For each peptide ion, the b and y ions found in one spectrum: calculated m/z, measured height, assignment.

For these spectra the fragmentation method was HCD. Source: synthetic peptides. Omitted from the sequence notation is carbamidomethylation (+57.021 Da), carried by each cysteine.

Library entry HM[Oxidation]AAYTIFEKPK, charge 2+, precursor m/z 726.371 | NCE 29
147.113|29 <y_1>
244.166|100 <y_2>
285.102|60 <b_2>
372.261|24 <y_3>
427.176|14 <b_4>
501.303|7 <y_4>
590.239|12 <b_5>
648.372|12 <y_5>
657.842|22 <y_11^2+>
804.371|17 <b_7>
951.439|11 <b_8>
1025.567|9 <y_8>
1080.482|27 <b_9>
1096.604|12 <y_9>
1167.641|52 <y_10>
1208.577|23 <b_10>
1314.676|17 <y_11>

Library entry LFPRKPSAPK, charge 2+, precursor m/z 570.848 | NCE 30
147.113|20 <y_1>
244.166|100 <y_2>
261.160|13 <b_2>
315.203|8 <y_3>
402.235|4 <y_4>
440.772|73 <y_8^2+>
497.795|2 <b_9^2+>
499.287|6 <y_5>
514.314|19 <b_4>
642.409|6 <b_5>
880.536|49 <y_8>
897.531|52 <b_8>

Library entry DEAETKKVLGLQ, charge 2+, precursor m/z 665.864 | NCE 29
147.076|100 <y_1>
245.077|74 <b_2>
260.160|22 <y_2>
316.114|38 <b_3>
317.182|14 <y_3>
430.266|12 <y_4>
443.790|6 <y_8^2+>
445.157|15 <b_4>
507.777|2 <b_9^2+>
508.311|8 <y_9^2+>
529.334|3 <y_5>
536.288|3 <b_10^2+>
543.830|58 <y_10^2+>
546.204|8 <b_5>
592.830|14 <b_11^2+>
608.351|22 <y_11^2+>
674.299|2 <b_6>
785.524|12 <y_7>
802.394|7 <b_7>
886.572|22 <y_8>
901.463|13 <b_8>
1014.547|17 <b_9>
1015.615|12 <y_9>
1071.568|8 <b_10>
1086.652|8 <y_10>
1184.652|16 <b_11>

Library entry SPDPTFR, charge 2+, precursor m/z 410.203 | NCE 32
175.119|8 <y_1>
185.092|22 <b_2>
260.648|11 <y_4^2+>
300.119|7 <b_3>
322.187|3 <y_2>
366.687|6 <y_6^2+>
423.235|8 <y_3>
520.288|100 <y_4>
635.315|17 <y_5>
732.367|2 <y_6>

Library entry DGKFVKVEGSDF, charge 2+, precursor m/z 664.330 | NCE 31
166.086|49 <y_1>
173.056|3 <b_2>
281.113|56 <y_2>
301.151|38 <b_3>
368.145|5 <y_3>
425.167|11 <y_4>
448.219|62 <b_4>
452.250|6 <b_8^2+>
524.277|20 <b_10^2+>
547.287|51 <b_5>
554.209|17 <y_5>
578.306|18 <y_10^2+>
581.791|100 <b_11^2+>
606.817|35 <y_11^2+>
653.278|16 <y_6>
675.382|9 <b_6>
774.451|24 <b_7>
781.373|48 <y_7>
880.441|53 <y_8>
903.493|27 <b_8>
960.515|10 <b_9>
1027.510|75 <y_9>
1047.547|17 <b_10>
1162.574|17 <b_11>

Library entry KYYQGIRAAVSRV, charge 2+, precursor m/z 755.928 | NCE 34
292.166|25 <b_2>
361.219|12 <y_3>
455.229|12 <b_3>
575.822|12 <b_10^2+>
602.362|25 <y_6>
610.349|25 <y_11^2+>
691.881|25 <y_12^2+>
697.389|100 <b_12^2+>
909.494|12 <b_7>

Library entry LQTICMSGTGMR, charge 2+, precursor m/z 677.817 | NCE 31
175.119|9 <y_1>
242.150|42 <b_2>
306.159|1 <y_2>
343.198|22 <b_3>
363.181|4 <y_3>
450.180|4 <y_8^2+>
464.229|3 <y_4>
521.250|10 <y_5>
608.282|26 <y_6>
739.323|27 <y_7>
899.353|87 <y_8>
1012.437|34 <y_9>
1113.485|100 <y_10>
1241.544|2 <y_11>

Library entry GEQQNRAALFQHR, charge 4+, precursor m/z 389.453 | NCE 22
175.119|6 <y_1>
187.071|35 <b_2>
294.156|14 <y_4^2+>
312.178|20 <y_2>
315.130|4 <b_3>
333.526|6 <y_8^3+>
350.698|12 <y_5^2+>
371.541|22 <y_9^3+>
386.217|4 <y_6^2+>
414.227|37 <y_10^3+>
421.735|8 <y_7^2+>
440.236|25 <y_3>
456.913|100 <y_11^3+>
556.807|12 <y_9^2+>
587.305|27 <y_4>
620.837|6 <y_10^2+>
700.389|12 <y_5>

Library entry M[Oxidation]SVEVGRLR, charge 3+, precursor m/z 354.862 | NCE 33
175.119|100 <y_1>
222.656|4 <y_3^2+>
251.166|11 <y_4^2+>
288.203|10 <y_2>
300.701|39 <y_5^2+>
365.222|66 <y_6^2+>
414.756|22 <y_7^2+>
444.304|9 <y_3>
458.272|23 <y_8^2+>
600.394|6 <y_5>
729.437|5 <y_6>

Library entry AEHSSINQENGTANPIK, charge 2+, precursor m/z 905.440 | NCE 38
147.113|47 <y_1>
201.087|3 <b_2>
260.197|17 <y_2>
338.146|94 <b_3>
357.250|100 <y_3>
425.178|40 <b_4>
471.293|27 <y_4>
498.723|2 <b_9^2+>
512.210|29 <b_5>
542.330|21 <y_5>
625.294|15 <b_6>
634.779|4 <b_12^2+>
643.377|3 <y_6>
700.399|20 <y_7>
739.337|18 <b_7>
805.400|7 <y_15^2+>
814.442|22 <y_8>
867.396|19 <b_8>
943.484|14 <y_9>
996.438|14 <b_9>
1071.543|10 <y_10>
1110.481|8 <b_10>
1167.503|4 <b_11>
1185.586|27 <y_11>
1268.550|3 <b_12>
1298.670|9 <y_12>
1339.587|4 <b_13>
1385.702|11 <y_13>
1453.630|8 <b_14>
1472.734|12 <y_14>

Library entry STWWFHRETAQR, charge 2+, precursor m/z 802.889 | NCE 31
175.119|100 <y_1>
189.087|7 <b_2>
303.178|11 <y_2>
374.215|6 <y_3>
375.166|33 <b_3>
449.236|11 <y_7^2+>
475.262|47 <y_4>
522.770|9 <y_8^2+>
561.246|19 <b_4>
604.305|30 <y_5>
615.810|10 <y_9^2+>
651.804|9 <b_10^2+>
708.314|8 <b_5>
708.850|18 <y_10^2+>
715.834|17 <b_11^2+>
845.373|7 <b_6>
897.465|6 <y_7>
1001.474|13 <b_7>
1130.517|21 <b_8>
1231.564|8 <b_9>
1302.601|17 <b_10>
1430.660|48 <b_11>

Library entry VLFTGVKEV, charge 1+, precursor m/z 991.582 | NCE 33
213.160|62 <b_2>
360.228|20 <b_3>
375.224|100 <y_3>
518.297|86 <b_5>
531.314|29 <y_5>
617.366|22 <b_6>
632.361|29 <y_6>
779.430|22 <y_7>
874.503|60 <b_8>

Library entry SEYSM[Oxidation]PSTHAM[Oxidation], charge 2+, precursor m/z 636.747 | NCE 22
166.053|12 <y_1>
217.082|20 <b_2>
237.090|2 <y_2>
374.149|2 <y_3>
380.145|14 <b_3>
403.662|4 <y_7^2+>
447.178|5 <y_8^2+>
467.177|7 <b_4>
475.197|2 <y_4>
528.710|52 <y_9^2+>
562.229|2 <y_5>
593.231|2 <y_10^2+>
614.213|20 <b_5>
659.282|100 <y_6>
806.317|15 <y_7>
893.349|31 <y_8>
1056.412|14 <y_9>